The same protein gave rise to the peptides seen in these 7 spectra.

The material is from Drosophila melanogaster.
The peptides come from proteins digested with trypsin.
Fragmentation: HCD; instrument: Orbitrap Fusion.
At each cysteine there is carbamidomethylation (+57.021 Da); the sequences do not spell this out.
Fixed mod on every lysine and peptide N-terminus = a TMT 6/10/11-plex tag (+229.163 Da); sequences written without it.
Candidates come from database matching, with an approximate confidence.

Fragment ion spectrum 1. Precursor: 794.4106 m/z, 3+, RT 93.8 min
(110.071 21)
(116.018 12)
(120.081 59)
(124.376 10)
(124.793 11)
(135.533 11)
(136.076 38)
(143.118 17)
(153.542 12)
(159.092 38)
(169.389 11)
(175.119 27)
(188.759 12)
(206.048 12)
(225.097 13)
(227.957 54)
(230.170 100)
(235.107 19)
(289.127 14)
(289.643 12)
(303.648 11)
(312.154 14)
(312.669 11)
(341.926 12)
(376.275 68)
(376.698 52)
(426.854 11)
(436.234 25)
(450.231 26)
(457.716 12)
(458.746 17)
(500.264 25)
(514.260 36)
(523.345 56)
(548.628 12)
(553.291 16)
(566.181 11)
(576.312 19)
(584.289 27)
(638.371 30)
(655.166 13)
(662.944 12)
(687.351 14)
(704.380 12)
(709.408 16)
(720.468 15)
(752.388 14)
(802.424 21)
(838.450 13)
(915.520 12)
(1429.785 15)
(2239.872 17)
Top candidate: DAHAQFQASLSSAEADFK [99%]
Marked peaks: 230.170 [whole tag], 376.275 [y1], 120.081 [imm. F], 523.345 [y2], 376.698 [b5++], 514.260 [b7++], 638.371 [y3], 584.289 [b9-H2O++], 450.231 [b6++], 110.071 [imm. H], 553.291 [b3], 709.408 [y4], 752.388 [b5], 838.450 [y5], 312.669 [b4++]

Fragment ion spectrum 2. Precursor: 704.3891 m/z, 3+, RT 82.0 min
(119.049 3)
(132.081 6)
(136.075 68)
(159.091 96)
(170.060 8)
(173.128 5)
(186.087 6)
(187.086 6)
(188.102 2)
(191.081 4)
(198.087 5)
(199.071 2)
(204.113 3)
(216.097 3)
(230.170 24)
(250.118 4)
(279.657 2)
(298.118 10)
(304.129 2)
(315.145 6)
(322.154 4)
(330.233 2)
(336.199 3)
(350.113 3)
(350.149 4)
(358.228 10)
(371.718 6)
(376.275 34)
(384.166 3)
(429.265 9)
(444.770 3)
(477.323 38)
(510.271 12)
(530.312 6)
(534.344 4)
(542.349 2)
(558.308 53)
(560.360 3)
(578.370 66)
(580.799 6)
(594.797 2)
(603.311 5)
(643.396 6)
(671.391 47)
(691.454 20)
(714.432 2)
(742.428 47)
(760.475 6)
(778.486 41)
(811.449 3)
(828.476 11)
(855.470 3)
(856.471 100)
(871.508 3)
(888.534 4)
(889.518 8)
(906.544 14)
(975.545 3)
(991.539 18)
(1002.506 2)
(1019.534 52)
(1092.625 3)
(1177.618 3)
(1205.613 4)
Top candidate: QAEIANYWQSLTTK [99%]
Marked peaks: 856.471 [b6], 159.091 [imm. W], 136.075 [imm. Y], 578.370 [y3], 558.308 [b3], 1019.534 [b7], 671.391 [b4], 742.428 [b5], 778.486 [y5], 477.323 [y2], 376.275 [y1], 230.170 [whole tag], 691.454 [y4], 991.539 [a7], 906.544 [y6], 828.476 [a6], 358.228 [b1], 429.265 [b2], 889.518 [y6-NH3], 760.475 [y5-H2O], 186.087 [int. AN], 315.145 [int. WQ], 643.396 [a4], 530.312 [a3], 198.087 [int. QS-H2O], 1205.613 [b8], 322.154 [int. YW-CO], 350.149 [int. YW], 888.534 [y6-H2O], 1092.625 [y7], 560.360 [y3-H2O], 216.097 [int. QS], 1177.618 [a8], 444.770 [y6-H2O++], 714.432 [a5], 1002.506 [b7-NH3], 188.102 [int. QS-CO], 330.233 [a1]

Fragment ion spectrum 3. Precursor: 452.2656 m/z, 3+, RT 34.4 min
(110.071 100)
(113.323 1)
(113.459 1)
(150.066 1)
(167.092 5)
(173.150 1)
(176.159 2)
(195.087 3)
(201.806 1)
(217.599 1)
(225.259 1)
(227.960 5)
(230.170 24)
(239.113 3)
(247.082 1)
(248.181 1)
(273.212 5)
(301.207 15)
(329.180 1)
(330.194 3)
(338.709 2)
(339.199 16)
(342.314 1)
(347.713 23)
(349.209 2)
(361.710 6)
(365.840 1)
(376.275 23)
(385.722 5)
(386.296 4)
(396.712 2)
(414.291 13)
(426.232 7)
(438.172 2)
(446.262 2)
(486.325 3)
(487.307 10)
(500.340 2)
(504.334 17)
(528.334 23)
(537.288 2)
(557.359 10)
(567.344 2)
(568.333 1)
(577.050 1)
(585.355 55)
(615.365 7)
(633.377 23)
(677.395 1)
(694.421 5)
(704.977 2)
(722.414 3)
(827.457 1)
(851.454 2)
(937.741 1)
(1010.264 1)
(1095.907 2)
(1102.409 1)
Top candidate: AINGHEQK [99%]
Marked peaks: 110.071 [imm. H], 585.355 [b4], 230.170 [whole tag], 633.377 [y3], 528.334 [b3], 376.275 [y1], 504.334 [y2], 301.207 [b1], 414.291 [b2], 487.307 [y2-NH3], 557.359 [a4], 615.365 [y3-H2O], 426.232 [b6++], 361.710 [b5++], 385.722 [y4++], 694.421 [a5], 167.092 [int. GH-CO], 273.212 [a1], 386.296 [a2], 195.087 [int. GH], 722.414 [b5], 486.325 [y2-H2O], 446.262 [parent-H2O+++], 500.340 [a3], 438.172 [int. NGHE], 567.344 [b4-H2O], 851.454 [b6], 568.333 [b4-NH3], 827.457 [y5]

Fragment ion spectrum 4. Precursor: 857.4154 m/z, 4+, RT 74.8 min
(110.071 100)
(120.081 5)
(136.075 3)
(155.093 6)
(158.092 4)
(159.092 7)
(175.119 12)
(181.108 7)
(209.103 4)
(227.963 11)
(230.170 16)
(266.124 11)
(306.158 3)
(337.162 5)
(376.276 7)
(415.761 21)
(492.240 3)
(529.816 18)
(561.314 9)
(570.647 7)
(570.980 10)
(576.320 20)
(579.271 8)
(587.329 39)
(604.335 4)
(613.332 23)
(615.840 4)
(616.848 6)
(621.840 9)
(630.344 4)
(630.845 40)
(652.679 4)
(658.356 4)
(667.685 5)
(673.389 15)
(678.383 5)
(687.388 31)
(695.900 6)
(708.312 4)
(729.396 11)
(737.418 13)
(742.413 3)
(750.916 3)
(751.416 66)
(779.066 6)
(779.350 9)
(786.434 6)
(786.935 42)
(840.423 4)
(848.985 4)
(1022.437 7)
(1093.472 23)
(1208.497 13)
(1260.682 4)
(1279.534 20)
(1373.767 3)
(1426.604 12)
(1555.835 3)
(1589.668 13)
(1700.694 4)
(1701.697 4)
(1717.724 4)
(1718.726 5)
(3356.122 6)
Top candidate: KQDLDDSLQAHQYFADANEAESWMR [99%]
Marked peaks: 110.071 [imm. H], 751.416 [b9++], 786.935 [b10++], 630.845 [b7++], 587.329 [b6++], 687.388 [b8++], 1093.472 [y9], 613.332 [b12+++], 415.761 [b3++], 1279.534 [y11], 529.816 [b5++], 230.170 [whole tag], 1589.668 [y13], 1208.497 [y10], 1426.604 [y12], 175.119 [y1], 266.124 [int. HQ], 570.980 [b11+++ iso1], 621.840 [b7-H2O++], 779.350 [y6], 579.271 [y4], 181.108 [int. AH-CO], 1022.437 [y8], 159.092 [imm. W], 570.647 [b11+++], 120.081 [imm. F], 1718.726 [y14 iso1], 667.685 [b13+++], 337.162 [int. QAH], 678.383 [b8-H2O++], 158.092 [y1-NH3], 1701.697 [y14-NH3 iso1], 1717.724 [y14], 209.103 [int. AH], 1700.694 [y14-NH3], 708.312 [y5], 1260.682 [b7], 840.423 [b18+++], 1373.767 [b8], 136.075 [imm. Y], 492.240 [y3], 1555.835 [b10-NH3], 742.413 [b9-H2O++], 306.158 [y2]

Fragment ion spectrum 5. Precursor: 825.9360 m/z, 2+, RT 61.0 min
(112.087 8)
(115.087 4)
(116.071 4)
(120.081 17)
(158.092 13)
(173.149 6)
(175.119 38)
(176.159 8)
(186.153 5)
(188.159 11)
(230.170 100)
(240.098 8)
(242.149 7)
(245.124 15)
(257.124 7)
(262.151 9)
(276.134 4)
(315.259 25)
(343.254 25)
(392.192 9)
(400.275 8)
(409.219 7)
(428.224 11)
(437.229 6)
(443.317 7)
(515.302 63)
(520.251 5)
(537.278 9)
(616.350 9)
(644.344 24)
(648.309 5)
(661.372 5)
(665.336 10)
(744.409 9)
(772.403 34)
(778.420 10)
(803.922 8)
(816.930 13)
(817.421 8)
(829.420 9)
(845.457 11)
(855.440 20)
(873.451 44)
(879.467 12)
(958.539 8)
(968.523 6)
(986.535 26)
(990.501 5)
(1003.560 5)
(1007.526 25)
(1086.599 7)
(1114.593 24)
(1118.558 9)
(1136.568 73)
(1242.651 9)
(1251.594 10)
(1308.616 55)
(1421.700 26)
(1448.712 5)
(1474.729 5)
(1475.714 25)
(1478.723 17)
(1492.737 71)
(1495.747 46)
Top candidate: LGDEQTLQQFSR [99%]
Marked peaks: 230.170 [whole tag], 1136.568 [y9], 515.302 [b3], 1308.616 [y11], 873.451 [b6], 175.119 [y1], 772.403 [b5], 986.535 [b7], 343.254 [b1], 1007.526 [y8], 315.259 [a1], 1114.593 [b8], 644.344 [b4], 855.440 [b6-H2O], 120.081 [imm. F], 245.124 [y2-NH3], 816.930 [parent-H2O++], 158.092 [y1-NH3], 879.467 [y7], 845.457 [a6], 1251.594 [y10], 665.336 [y5], 778.420 [y6], 1118.558 [y9-H2O], 1242.651 [b9], 537.278 [y4], 392.192 [y3-NH3], 616.350 [a4], 262.151 [y2], 744.409 [a5], 958.539 [a7], 400.275 [b2], 817.421 [parent-NH3++], 112.087 [imm. R-NH3], 257.124 [int. QQ], 1086.599 [a8], 242.149 [int. LQ], 409.219 [y3], 968.523 [b7-H2O], 520.251 [y4-NH3], 648.309 [y5-NH3], 990.501 [y8-NH3], 276.134 [int. QF]

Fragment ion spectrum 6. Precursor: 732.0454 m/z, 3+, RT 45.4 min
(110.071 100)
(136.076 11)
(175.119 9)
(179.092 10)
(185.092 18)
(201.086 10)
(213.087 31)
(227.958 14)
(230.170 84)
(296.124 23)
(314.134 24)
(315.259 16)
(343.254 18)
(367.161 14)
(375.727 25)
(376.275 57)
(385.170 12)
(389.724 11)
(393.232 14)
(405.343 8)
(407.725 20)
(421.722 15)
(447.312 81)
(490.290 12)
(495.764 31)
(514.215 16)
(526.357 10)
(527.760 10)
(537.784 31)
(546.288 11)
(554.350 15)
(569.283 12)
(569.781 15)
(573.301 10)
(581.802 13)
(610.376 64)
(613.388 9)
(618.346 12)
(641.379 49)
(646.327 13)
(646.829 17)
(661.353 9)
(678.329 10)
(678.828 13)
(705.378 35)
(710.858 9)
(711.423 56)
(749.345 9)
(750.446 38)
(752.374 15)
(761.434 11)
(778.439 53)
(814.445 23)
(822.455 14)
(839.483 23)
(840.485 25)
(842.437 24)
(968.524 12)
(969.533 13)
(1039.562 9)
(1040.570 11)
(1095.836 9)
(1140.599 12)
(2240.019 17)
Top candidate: LM(+15.99)QSHPDTAEQTYAK [99%]
Marked peaks: 110.071 [imm. H], 230.170 [whole tag], 447.312 [y2], 610.376 [y3], 376.275 [y1], 711.423 [y4], 778.439 [b5-CH4SO], 641.379 [b4-CH4SO], 705.378 [b4], 213.087 [int. PD], 840.485 [y5 iso1], 314.134 [int. PDT], 842.437 [b5], 839.483 [y5], 814.445 [a5], 296.124 [int. PDT-H2O], 343.254 [b1], 185.092 [int. PD-CO], 514.215 [int. PDTAE], 315.259 [a1], 554.350 [b3-CH4SO], 569.781 [b8-H2O++ iso1], 421.722 [b5++], 822.455 [y5-NH3], 969.533 [y6 iso1], 678.828 [b10++ iso1], 385.170 [int. PDTA], 968.524 [y6], 569.283 [b8-H2O++], 618.346 [b3], 1140.599 [y8], 490.290 [b2], 1040.570 [y7 iso1], 136.076 [imm. Y], 678.329 [b10++], 527.760 [b7++], 201.086 [int. AE], 1039.562 [y7]

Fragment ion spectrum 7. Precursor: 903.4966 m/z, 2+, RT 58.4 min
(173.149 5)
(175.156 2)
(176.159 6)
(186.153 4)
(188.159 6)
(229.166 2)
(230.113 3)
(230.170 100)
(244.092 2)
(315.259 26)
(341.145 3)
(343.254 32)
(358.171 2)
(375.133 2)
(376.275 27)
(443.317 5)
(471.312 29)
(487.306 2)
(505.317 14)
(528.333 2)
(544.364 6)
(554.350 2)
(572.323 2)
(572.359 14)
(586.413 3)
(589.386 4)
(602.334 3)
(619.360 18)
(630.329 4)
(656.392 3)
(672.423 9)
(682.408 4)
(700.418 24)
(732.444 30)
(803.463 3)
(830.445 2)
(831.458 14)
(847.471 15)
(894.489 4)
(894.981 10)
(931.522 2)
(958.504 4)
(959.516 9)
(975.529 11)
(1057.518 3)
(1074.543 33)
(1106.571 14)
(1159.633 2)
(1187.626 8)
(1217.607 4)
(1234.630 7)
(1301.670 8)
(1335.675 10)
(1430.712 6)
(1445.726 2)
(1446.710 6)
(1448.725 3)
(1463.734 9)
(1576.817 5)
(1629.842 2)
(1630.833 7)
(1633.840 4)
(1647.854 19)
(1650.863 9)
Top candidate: IQTQMQDLNEK [99%]
Marked peaks: 230.170 [whole tag], 1074.543 [b7], 343.254 [b1], 732.444 [y4], 471.312 [b2], 376.275 [y1], 315.259 [a1], 700.418 [b4], 619.360 [y3], 847.471 [y5], 572.359 [b3], 831.458 [b5], 505.317 [y2], 1106.571 [y7], 975.529 [y6], 894.981 [parent-NH3++], 1335.675 [y9], 1463.734 [y10], 672.423 [a4], 959.516 [b6], 1187.626 [b8], 1301.670 [b9], 1234.630 [y8], 1430.712 [b10], 544.364 [a3], 1446.710 [y10-NH3], 443.317 [a2], 958.504 [y6-NH3], 894.489 [parent-H2O++], 1217.607 [y8-NH3], 682.408 [b4-H2O], 1057.518 [b7-NH3], 803.463 [a5], 230.113 [int. QT], 602.334 [y3-NH3], 487.306 [y2-H2O], 830.445 [y5-NH3], 1159.633 [a8], 1445.726 [y10-H2O], 358.171 [int. QTQ], 554.350 [b3-H2O], 931.522 [a6], 244.092 [int. QD], 375.133 [int. MQD]

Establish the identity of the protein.
Spectrin alpha chain (alpha-Spec, P13395).